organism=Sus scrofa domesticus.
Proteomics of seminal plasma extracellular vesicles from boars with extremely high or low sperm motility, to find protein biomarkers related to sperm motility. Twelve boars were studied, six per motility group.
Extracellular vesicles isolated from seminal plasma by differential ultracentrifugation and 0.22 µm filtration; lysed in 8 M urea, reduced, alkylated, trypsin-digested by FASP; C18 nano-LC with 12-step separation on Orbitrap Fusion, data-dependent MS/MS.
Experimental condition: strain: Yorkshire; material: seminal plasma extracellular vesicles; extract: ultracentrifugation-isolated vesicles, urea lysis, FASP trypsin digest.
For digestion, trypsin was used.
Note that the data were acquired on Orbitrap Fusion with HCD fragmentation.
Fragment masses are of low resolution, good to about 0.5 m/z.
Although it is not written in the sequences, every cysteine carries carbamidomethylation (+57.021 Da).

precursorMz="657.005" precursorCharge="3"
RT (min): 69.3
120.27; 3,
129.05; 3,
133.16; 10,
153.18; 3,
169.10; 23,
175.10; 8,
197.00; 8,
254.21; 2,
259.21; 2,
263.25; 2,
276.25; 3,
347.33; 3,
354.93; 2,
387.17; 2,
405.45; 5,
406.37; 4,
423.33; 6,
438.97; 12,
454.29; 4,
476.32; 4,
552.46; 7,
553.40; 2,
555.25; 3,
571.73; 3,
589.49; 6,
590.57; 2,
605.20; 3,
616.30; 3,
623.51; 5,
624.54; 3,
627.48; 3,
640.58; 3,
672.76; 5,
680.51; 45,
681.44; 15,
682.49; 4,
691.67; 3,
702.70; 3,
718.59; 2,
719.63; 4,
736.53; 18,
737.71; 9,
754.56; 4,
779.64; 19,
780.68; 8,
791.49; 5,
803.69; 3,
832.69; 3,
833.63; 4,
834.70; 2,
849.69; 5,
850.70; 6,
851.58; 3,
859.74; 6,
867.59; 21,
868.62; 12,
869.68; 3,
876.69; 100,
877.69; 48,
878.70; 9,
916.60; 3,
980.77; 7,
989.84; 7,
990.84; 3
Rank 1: LAM(ox)QEFMILPVGAETFR
Estimated confidence: fairly high, 95%
Modified residues: oxidation on M3 | Chemical formula: C89H141N21O25S2 | Explained intensity: 66% | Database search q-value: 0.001 | From protein: phosphopyruvate hydratase (ENO1, A0A0B8RSY9) | Position in protein: 163-179 | Precursor neutral mass: 1967.993 Da
Peak identities:
876.69: y8
877.69: y8 isotope
680.51: y6
867.59: b7
779.64: y7
736.53: b6
681.44: y6 isotope
438.97: y8 2+
868.62: b7 isotope
737.71: b6 isotope
780.68: y7 isotope
980.77: b8
989.84: y9
552.46: y4
589.49: b5
623.51: y5
405.45: y3-H2O
990.84: y9 isotope
120.27: imm(F)
553.40: y4 isotope
718.59: b6-H2O
590.57: b5 isotope